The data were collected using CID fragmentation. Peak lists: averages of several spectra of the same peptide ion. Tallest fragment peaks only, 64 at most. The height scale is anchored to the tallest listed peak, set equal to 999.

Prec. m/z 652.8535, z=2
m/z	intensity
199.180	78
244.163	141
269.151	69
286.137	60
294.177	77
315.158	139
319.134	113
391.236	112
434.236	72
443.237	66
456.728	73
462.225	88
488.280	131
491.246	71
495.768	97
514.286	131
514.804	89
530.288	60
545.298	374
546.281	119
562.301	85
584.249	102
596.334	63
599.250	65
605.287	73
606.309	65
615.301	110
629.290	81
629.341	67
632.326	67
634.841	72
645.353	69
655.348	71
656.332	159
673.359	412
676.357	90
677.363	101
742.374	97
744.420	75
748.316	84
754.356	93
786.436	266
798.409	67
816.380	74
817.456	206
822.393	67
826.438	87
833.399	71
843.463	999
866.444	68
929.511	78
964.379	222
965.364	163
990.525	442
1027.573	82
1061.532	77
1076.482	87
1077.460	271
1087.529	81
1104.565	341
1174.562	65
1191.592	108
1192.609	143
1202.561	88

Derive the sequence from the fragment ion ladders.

The neutral mass is 1303.692 Da for the 2+ precursor at m/z 652.8535.

For the y series, read from the C-terminus and start from water plus a proton (19.018):
y2 244.163: +225.145 = a gap that may be K + P (this step gives no order)
y3 391.236: +147.073 = F
y4 488.280: +97.044 = P
y5 545.298: +57.018 = G
y6 673.359: +128.061 = Q
y7 786.436: +113.077 = L/I
y8 843.463: +57.027 = G
y9 990.525: +147.062 = F
y10 1104.565: +114.040 = N
y11 1191.592: +87.027 = S
From the last y ion up to MH+: 113.11 = L/I

b ions: N-terminus first, starting mass one proton (1.007):
b? 315.158: +314.151 = a gap that may be Q + W (this step gives no order)
b? 462.225: +147.067 = F
b? 632.326: +170.101 = a gap that may be A + V, or G + L/I (this step gives no order)
b? 1061.532: +429.206 = a gap that this step does not resolve
Difference between MH+ less water and the last b ion: 225.16 = a gap that may be K + P (this step gives no order)

Putting the steps together: LSNFGLQGPF[225.145 Da]. This is not a full sequence. I and L are not distinguished.

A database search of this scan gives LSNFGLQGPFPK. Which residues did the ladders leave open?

225.145 = PK (calculated 225.148)
The peptide's calculated mass is 1303.692 Da.

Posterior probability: 99%
Peak labels: {"y2": 244.163, "b3": 315.158, "int NFG": 319.134, "y3": 391.236, "a4": 434.236, "b4": 462.225, "y4": 488.280, "y9^2": 495.768, "y5": 545.298, "b6-NH3": 615.301, "b6": 632.326, "y6-NH3": 656.332, "y6": 673.359, "b7-H2O": 742.374, "y7": 786.436, "y8-NH3": 826.438, "y8": 843.463, "y9": 990.525, "b10": 1061.532, "y10-NH3": 1087.529, "y10": 1104.565, "y11-NH3": 1174.562, "y11": 1191.592, "y11 iso1": 1192.609}